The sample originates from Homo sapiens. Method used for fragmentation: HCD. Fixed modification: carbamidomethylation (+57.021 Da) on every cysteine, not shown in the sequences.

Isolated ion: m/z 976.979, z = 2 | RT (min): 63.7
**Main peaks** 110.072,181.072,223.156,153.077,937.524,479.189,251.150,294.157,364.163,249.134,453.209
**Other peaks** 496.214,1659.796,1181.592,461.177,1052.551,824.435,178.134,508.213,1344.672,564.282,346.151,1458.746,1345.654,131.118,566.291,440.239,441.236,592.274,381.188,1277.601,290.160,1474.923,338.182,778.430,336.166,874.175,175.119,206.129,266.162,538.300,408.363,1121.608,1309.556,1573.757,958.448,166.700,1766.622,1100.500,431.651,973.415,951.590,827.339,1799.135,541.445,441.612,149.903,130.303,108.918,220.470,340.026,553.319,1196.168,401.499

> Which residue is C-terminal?
Leucine or isoleucine, symbol L/I.

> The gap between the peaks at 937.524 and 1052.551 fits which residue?
The match is aspartate (D): gap 115.027, residue mass 115.027.

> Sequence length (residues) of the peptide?
Residue count: 16.

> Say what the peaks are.
824.435 is y7, 937.524 is y8, 1052.551 is y9, 1181.592 is y10, 1659.796 is y14, 181.072 is b1, 294.157 is b2, 381.188 is b3, 496.214 is b4, 153.077 is a1, 266.162 is a2, 110.072 is imm H

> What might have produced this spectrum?
- [+43.0058]-HISDLYEDLRDGHNLI	high

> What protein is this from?
Plectin (PLEC, Q15149), residues 199 to 214.

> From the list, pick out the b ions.
b1, b2, b3 and b4.

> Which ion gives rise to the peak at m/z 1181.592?
Ion y10 is the peak at m/z 1181.592: the last 10 residues (EDLRDGHNLI), charge 1+.

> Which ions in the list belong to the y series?
y7, y8, y9, y10 and y14.